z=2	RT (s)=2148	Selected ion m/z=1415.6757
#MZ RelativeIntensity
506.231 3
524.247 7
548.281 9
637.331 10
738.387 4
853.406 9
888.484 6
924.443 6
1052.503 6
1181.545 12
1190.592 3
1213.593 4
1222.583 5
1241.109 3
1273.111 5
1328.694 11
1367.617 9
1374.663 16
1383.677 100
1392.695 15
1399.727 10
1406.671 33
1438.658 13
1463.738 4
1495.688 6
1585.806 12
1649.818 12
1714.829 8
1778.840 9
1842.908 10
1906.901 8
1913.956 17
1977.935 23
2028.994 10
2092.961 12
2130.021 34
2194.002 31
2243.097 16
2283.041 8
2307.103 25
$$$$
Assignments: y5 548.281, y9 888.484, y15 1392.695, y16 1463.738, y17 1649.818, y18 1778.840, y19 1906.901, y20 1977.935, y21 2092.961, y22 2194.002, y23 2307.103, y24^2+ 1222.583, y25^2+ 1273.111, b5 524.247, b6 637.331, b7 738.387, b8 853.406, b9 924.443, b10 1052.503, b11 1181.545, b12 1367.617, b13 1438.658, b14 1495.688, b23 2283.041, y15-CH4SO 1328.694, y15-H2O 1374.663, y16-CH4SO 1399.727, y17-CH4SO 1585.806, y19-CH4SO 1842.908, y20-CH4SO 1913.956, y22-CH4SO 2130.021, y23-CH4SO 2243.097, y24-CH4SO^2+ 1190.592, y24-H2O^2+ 1213.593, y25-CH4SO^2+ 1241.109, b5-H2O 506.231, precursor-CH4SO^2+ 1383.677, precursor-H2O^2+ 1406.671
Top candidate: DAVTHLTDAQEWAGGGSM[Oxidation]VGALVGSTQR
Confidence in the match: almost certain, 99%
Next best: none in contention
Formula: C118H188N36O43S | Calculated mass: 2829.3352 Da | Precursor mass error: +0.6 ppm | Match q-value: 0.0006 | Neutral mass: 2829.337 Da | Order not shown by the fragments: D1-V3, G15-V19, G20-V23, G24-R28

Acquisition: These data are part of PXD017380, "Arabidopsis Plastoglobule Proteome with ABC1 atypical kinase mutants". Sample species: Arabidopsis thaliana. Conditions of this sample: strain: Col-0; time: 2.5 weeks growth; medium: soil, 16 hour photoperiod. Protein digestion was performed with trypsin. Instrument: Q Exactive.